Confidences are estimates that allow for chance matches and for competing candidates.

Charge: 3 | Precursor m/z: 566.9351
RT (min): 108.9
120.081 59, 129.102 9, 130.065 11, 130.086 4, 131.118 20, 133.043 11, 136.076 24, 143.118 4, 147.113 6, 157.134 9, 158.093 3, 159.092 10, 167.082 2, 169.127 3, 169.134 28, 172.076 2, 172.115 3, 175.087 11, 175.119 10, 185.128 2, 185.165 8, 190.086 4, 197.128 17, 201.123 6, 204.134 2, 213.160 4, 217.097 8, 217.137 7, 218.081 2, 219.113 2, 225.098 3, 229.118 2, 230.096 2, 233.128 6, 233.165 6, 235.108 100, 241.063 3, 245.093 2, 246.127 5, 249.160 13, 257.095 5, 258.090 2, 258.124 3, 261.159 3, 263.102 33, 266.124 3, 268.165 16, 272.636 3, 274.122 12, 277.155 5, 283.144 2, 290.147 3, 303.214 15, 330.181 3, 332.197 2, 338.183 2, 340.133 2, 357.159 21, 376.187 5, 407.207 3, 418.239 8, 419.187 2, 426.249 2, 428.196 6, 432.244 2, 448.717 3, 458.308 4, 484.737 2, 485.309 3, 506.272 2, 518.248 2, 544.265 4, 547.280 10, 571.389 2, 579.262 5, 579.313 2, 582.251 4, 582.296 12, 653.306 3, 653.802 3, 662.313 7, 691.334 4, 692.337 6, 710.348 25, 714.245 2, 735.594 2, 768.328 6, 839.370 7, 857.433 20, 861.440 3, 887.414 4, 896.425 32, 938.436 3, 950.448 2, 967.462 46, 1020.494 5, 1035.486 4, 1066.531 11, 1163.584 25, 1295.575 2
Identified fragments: y1 +K 147.113 | y2 +R 303.214 | y3 +D 418.239 | y4 +E 547.280 | y5 +Y 710.348 | y6 +W 896.425 | y6²⁺ 448.717 | y7 +A 967.462 | y8 +V 1066.531 | y9 +P 1163.584 | y9²⁺ 582.296 | y10²⁺ +C[Carbamidomethyl] 662.313 | b2 +DF 263.102 | b3 +L 376.187 | y1-H2O 129.102 | y1-NH3 130.086 | y5-H2O 692.337 | y10-H2O²⁺ 653.306 | y10-NH3²⁺ 653.802 | b2-H2O 245.093 | b12-NH3²⁺ 768.328 | a2 235.108 | int. PV-CO 169.134 | int. PV 197.128 | int. C[Carbamidomethyl]P-CO 230.096 | int. FL-CO 233.165 | int. LC[Carbamidomethyl]-CO 246.127 | int. C[Carbamidomethyl]P 258.090 | int. AW 258.124 | int. FL 261.159 | int. PVA 268.165 | int. LC[Carbamidomethyl] 274.122 | int. C[Carbamidomethyl]PV 357.159 | int. C[Carbamidomethyl]PVA 428.196 | F immonium 120.081 | C(cam) immonium 133.043 | Y immonium 136.076 | W immonium 159.092
Putative peptide: DFLC[Carbamidomethyl]PVAWYEDRK (99%)
Modified residues: carbamidomethylation on C4
Share of listed intensity explained: 68%
Bond coverage: 11 of 12
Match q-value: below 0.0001
From protein: Homogentisate 1,2-dioxygenase (hgd, A0A8C4HIJ2)
Location: 238-250
Observed mass: 1697.783 Da
Order taken from the database: D1-F2

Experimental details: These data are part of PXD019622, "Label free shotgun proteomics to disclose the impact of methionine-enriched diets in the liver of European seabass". This sample is of Dicentrarchus labrax origin. Recorded for this sample: material: liver; time: 85 days of feeding. The protease used was trypsin. The mass spectrometer was Q Exactive.